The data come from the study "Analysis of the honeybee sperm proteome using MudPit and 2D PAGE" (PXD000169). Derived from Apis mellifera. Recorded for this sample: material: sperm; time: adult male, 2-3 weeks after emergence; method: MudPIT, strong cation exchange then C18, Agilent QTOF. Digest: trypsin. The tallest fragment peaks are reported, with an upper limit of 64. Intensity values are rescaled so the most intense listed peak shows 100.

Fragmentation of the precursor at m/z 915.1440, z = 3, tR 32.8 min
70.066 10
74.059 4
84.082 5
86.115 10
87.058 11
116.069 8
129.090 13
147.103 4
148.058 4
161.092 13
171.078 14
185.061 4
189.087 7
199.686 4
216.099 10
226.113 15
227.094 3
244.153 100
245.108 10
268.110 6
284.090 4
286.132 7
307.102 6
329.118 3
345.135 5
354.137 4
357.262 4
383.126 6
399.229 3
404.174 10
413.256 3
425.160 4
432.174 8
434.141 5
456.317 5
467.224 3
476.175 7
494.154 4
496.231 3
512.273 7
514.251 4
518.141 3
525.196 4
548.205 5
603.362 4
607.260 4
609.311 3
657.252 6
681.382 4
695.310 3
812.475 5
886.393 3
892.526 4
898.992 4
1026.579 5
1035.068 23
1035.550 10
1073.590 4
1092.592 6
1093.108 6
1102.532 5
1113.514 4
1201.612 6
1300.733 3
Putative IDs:
1. STNEQDPSTLLEQNLNIFKDVIPK 90%
Elemental formula: C120H195N31O42; Theoretical neutral mass: 2742.4076 Da; Share of listed intensity explained: 29%; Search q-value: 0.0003; Order taken from the database: S1-T2, N3-E4, P7-T9, L10-Q13, N14-D20, I22-P23
Fragment ions:
| m/z | ion |
|---|---|
| 70.066 | imm P |
| 74.059 | y1²⁺ |
| 84.082 | imm K-NH3 |
| 161.092 | a2 |
| 171.078 | b2-H2O |
| 189.087 | b2 |
| 345.135 | int(TNE) |
| 357.262 | y3 |
| 399.229 | int(PSTL) |
| 404.174 | a4 |
| 432.174 | b4 |
| 456.317 | y4 |
| 657.252 | b6-H2O |
| 892.526 | y15²⁺ |
| 1026.579 | y18-NH3²⁺ |
| 1035.068 | y18²⁺ |
| 1092.592 | y19²⁺ |
| 1093.108 | y19²⁺+i |
| 1300.733 | y11 |